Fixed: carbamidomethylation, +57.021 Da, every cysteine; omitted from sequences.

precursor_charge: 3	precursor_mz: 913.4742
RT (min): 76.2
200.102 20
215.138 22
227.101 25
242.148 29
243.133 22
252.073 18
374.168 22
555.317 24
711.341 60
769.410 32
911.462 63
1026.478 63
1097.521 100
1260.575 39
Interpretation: LEIGQDLIQVAVAQYADTVRPEFY
P(correct): 90%
Modifications: none
Molecular formula: C125H192N30O39
Explained intensity: 92%
Bonds covered: 7 of 23
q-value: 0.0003
Peak assignments:
m/z 1097.521: y9
m/z 1026.478: y8
m/z 911.462: y7
m/z 711.341: y5
m/z 1260.575: y10
m/z 769.410: b7
m/z 242.148: IQ internal
m/z 227.101: PE internal
m/z 243.133: b2
m/z 215.138: a2
m/z 374.168: PEF internal
m/z 200.102: AQ internal

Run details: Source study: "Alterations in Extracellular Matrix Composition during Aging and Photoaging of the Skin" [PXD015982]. The material is from Homo sapiens. Cryo-milled skin was extracted step-wise into a cellular fraction (NaCl/CHAPS), a soluble ECM fraction (chaotrope) and an insoluble ECM fraction (CNBr digest). Each fraction was digested by FASP with trypsin and analysed by nanoLC C18 120-min gradient on an LTQ Orbitrap Velos with top-20 CID. Sample conditions: material: skin, hip. Digestion of the proteins employed trypsin. The data come from LTQ Orbitrap Velos.